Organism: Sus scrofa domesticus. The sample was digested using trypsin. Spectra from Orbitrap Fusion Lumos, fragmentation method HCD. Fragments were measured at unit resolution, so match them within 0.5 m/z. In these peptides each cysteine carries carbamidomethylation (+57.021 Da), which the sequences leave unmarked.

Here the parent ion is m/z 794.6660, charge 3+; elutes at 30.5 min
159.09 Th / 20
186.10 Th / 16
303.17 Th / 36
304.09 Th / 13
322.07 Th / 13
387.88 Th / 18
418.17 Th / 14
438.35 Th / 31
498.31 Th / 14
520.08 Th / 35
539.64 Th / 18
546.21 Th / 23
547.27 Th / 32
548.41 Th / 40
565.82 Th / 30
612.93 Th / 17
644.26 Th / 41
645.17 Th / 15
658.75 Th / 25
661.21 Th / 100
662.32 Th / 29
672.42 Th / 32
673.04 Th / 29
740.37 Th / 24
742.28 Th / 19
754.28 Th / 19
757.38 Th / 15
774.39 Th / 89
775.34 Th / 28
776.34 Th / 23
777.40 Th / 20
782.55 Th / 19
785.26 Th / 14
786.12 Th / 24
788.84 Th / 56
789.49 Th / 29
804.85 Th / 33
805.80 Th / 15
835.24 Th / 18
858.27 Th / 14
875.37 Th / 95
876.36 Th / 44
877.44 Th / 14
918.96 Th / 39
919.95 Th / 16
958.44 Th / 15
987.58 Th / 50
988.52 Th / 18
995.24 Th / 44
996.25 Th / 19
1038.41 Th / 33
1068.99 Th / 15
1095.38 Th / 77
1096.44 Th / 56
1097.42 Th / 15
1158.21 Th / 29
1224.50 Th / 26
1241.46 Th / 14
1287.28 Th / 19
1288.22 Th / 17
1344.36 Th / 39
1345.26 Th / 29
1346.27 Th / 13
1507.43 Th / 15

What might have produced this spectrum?
TGSYHCECYEGYTLNEDRK (secure)

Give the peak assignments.
661.21 [y5], 875.37 [y7], 774.39 [y6 or y12++], 1095.38 [y9], 788.84 [prec-H2O+++], 1096.44 [y9 isotope], 987.58 [y15++], 876.36 [y7 isotope], 995.24 [b8], 644.26 [b10++], 548.41 [y9++], 1344.36 [b11], 918.96 [y14++], 303.17 [y2], 804.85 [b13++], 1038.41 [y8], 547.27 [y4], 672.42 [b11++], 438.35 [y7++], 662.32 [y5 isotope], 1345.26 [b11 isotope], 1158.21 [b9], 1224.50 [y10], 658.75 [y15+++], 546.21 [b5], 159.09 [b2], 996.25 [b8 isotope], 754.28 [b12++], 1287.28 [b10], 742.28 [y17+++], 835.24 [b7], 387.88 [y6++], 539.64 [y9-NH3++ or y9-H2O++], 612.93 [y10++ or y14+++], 1288.22 [b10 isotope], 757.38 [y6-NH3], 1507.43 [b12], 1068.99 [y16++], 498.31 [b8++], 418.17 [y3], 858.27 [y7-NH3]